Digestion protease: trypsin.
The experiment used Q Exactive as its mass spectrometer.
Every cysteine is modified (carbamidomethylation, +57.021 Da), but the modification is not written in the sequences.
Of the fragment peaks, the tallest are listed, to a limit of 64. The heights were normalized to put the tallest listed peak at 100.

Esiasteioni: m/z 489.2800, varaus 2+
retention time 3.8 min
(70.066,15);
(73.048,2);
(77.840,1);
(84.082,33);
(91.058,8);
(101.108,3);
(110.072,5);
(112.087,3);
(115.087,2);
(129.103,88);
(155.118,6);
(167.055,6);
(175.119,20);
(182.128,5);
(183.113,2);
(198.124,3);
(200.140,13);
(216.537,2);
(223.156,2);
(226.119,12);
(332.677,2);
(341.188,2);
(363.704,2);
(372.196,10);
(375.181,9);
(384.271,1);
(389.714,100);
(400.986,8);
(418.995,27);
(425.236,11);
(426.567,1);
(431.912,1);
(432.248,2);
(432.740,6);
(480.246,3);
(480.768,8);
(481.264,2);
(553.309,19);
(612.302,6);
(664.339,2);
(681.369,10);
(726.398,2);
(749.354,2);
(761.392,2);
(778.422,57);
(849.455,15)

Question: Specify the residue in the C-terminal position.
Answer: That is arginine (R).

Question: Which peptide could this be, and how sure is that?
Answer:
* KAPQYSKR | 99%

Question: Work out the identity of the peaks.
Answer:
70.066,P immonium
84.082,K-NH3 immonium
101.108,a(1)
112.087,R-NH3 immonium
175.119,y(1)
182.128,b(2)-H2O
183.113,b(2)-NH3
198.124,internal-PQ-CO
200.140,b(2)
226.119,internal-PQ
332.677,y(5)-NH3²⁺
341.188,y(5)²⁺
389.714,y(6)²⁺
425.236,y(7)²⁺
480.768,parent-NH3²⁺
553.309,y(4)
664.339,y(5)-NH3
681.369,y(5)
761.392,y(6)-NH3
778.422,y(6)
849.455,y(7)

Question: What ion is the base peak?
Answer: The peak at m/z 389.714 comes from y(6)²⁺, that is, the last 6 residues (PQYSKR), charge 2+.